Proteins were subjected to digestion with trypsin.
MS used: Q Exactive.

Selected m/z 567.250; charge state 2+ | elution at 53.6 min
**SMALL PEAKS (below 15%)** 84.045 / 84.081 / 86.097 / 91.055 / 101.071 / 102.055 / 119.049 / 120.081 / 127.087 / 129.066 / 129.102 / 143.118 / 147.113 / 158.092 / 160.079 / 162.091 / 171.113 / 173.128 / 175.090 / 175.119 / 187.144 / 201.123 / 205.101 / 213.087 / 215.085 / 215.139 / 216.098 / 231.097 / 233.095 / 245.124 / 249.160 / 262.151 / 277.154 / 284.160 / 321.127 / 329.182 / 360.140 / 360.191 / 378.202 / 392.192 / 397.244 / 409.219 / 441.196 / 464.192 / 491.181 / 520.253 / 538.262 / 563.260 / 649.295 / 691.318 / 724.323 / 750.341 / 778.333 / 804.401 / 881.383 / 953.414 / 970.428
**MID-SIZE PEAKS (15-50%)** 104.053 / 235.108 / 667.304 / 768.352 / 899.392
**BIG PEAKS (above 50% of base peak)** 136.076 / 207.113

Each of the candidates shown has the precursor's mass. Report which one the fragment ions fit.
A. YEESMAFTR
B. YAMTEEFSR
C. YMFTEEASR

It is B, YAMTEEFSR. Series b and y, matched ions: 2 for A, 9 for B and 3 for C.

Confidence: 0.99
Peak identities:
175.12 → y1 +R
262.15 → y2 +S
409.22 → y3 +F
538.26 → y4 +E
667.30 → y5 +E
768.35 → y6 +T
899.39 → y7 +M
970.43 → y8 +A
235.11 → b2 +YA
158.09 → y1-NH3
245.12 → y2-NH3
392.19 → y3-NH3
520.25 → y4-H2O
649.30 → y5-H2O
750.34 → y6-H2O
881.38 → y7-H2O
441.20 → y7-H2O^2
207.11 → a2
205.10 → int MT-CO
213.09 → int TE-H2O
215.09 → int MT-H2O
231.10 → int TE
233.10 → int MT
360.14 → int TEE
491.18 → int MTEE
84.05 → immonium E-H2O
102.06 → immonium E
104.05 → immonium M
120.08 → immonium F
136.08 → immonium Y
Further peaks fit a co-eluting peptide: TNLLQVC[Carbamidomethyl]ER (2+, m/z 566.79): b2 216.10, b3 329.18, y3 464.19, y4 563.26, y5 691.32, y6 804.40